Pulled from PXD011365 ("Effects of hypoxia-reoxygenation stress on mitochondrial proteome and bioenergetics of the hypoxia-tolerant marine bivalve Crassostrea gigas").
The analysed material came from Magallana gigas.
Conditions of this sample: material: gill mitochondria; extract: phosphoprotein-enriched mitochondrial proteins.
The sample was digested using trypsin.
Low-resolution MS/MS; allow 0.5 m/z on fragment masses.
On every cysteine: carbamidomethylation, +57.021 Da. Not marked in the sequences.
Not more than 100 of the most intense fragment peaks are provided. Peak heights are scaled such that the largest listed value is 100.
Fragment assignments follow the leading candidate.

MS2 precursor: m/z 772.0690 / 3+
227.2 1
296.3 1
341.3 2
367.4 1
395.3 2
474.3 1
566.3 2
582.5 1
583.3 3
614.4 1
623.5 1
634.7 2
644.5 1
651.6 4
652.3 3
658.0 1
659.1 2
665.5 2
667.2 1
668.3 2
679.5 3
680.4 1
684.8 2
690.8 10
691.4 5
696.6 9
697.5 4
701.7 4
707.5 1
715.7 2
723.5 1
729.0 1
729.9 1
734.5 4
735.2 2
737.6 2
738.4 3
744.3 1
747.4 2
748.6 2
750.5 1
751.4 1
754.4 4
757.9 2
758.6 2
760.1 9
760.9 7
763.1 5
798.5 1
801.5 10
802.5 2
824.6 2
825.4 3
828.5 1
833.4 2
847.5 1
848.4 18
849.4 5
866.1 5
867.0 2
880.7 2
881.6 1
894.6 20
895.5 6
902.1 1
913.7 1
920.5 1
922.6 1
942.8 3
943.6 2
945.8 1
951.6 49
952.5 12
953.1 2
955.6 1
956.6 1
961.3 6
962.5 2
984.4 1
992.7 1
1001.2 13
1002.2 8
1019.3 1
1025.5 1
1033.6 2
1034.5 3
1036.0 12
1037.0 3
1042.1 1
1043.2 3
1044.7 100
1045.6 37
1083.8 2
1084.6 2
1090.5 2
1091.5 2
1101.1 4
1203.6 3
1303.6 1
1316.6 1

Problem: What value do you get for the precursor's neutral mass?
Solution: 2313.185 Da, which is the difference m/z − 1.00728 multiplied by 3.

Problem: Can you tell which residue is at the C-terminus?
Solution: Lysine, K.

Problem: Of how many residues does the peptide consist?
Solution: Peptide length = 22 residues.

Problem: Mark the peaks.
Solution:
y13²⁺: 701.7
y14²⁺ +L: 757.9
y15²⁺ +S: 801.5
y16²⁺ +E: 866.1
y17²⁺ +G: 894.6
y18²⁺ +N: 951.6
y19²⁺ +V: 1001.2
y20²⁺ +S: 1044.7
y21²⁺ +L: 1101.1
y20-H2O³⁺: 690.8
b4-H2O: 395.3
b6-H2O: 566.3

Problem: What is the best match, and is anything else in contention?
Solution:
1) LLSVNGESLVGADHYDAVDVLK (0.99)

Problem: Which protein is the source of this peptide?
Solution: Protein lap4 (CGI_10025025, K1QIL3), residues 819 to 840.

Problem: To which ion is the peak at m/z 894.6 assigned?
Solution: Peak at m/z 894.6, assigned y17²⁺: the last 17 residues (GESLVGADHYDAVDVLK), charge 2+.